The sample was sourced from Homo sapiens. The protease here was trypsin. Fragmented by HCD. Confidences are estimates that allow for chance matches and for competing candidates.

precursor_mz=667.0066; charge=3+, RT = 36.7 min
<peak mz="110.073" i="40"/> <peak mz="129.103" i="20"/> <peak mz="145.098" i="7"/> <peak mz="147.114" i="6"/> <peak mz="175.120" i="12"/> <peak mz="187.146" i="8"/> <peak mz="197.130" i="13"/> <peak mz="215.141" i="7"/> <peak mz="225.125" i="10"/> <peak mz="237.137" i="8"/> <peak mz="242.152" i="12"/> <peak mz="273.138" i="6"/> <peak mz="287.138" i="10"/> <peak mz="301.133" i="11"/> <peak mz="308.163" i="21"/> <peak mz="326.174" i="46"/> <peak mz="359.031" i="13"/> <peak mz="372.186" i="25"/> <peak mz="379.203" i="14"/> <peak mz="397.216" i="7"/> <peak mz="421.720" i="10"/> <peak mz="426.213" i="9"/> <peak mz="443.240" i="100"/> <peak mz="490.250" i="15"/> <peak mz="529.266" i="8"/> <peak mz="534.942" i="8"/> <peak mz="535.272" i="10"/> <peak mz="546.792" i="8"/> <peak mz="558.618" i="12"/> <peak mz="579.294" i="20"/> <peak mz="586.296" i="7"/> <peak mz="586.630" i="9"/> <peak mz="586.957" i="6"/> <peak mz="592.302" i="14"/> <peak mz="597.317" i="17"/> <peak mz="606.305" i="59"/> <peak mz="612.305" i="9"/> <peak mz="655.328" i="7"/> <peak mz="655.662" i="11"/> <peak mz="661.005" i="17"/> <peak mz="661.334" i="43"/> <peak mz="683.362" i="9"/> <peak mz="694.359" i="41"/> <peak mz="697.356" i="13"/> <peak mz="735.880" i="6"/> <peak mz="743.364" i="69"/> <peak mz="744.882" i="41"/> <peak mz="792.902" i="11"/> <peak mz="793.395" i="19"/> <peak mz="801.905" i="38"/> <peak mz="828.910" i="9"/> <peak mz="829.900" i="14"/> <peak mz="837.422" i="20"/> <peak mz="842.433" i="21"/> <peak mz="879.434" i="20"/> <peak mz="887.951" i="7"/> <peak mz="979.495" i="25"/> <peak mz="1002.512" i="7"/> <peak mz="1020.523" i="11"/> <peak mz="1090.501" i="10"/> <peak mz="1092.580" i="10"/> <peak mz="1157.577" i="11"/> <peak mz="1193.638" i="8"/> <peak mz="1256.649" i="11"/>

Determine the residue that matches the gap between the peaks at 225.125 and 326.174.
The step is 101.049; threonine (T) has residue mass 101.048 and matches it.

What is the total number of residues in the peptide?
Residue count: 18.

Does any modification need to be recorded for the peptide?
Yes (cyclisation to pyroglutamate on the N-terminus).

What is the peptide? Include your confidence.
[Gln->pyro-Glu]-QLTANTGHTIHVHYPGNR (99%)

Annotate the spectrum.
y1 (175.120); y4 (443.240); y5 (606.305); y6 (743.364); y6++ (372.186); y7 (842.433); y7++ (421.720); y8 (979.495); y8++ (490.250); y9 (1092.580); y9++ (546.792); y10 (1193.638); y10++ (597.317); y12++ (694.359); y13++ (744.882); y14++ (801.905); y15++ (837.422); y15+++ (558.618); y16++ (887.951); y16+++ (592.302); b2 (225.125); b3 (326.174); b4 (397.216); b6 (612.305); b10 (1020.523); b11 (1157.577); b11++ (579.294); b12 (1256.649); b13++ (697.356); y4-NH3 (426.213); y13-H2O++ (735.880); y14-H2O++ (792.902); y14-NH3++ (793.395); y15-NH3++ (828.910); y16-NH3++ (879.434); b3-H2O (308.163); b4-H2O (379.203); b10-H2O (1002.512); a2 (197.130); prec-H2O+++ (661.005); prec-NH3+++ (661.334); internal LT-CO (187.146); internal LT (215.141); internal HV (237.137); internal HY-CO (273.138); internal TAN (287.138); internal HY (301.133); immonium H (110.073)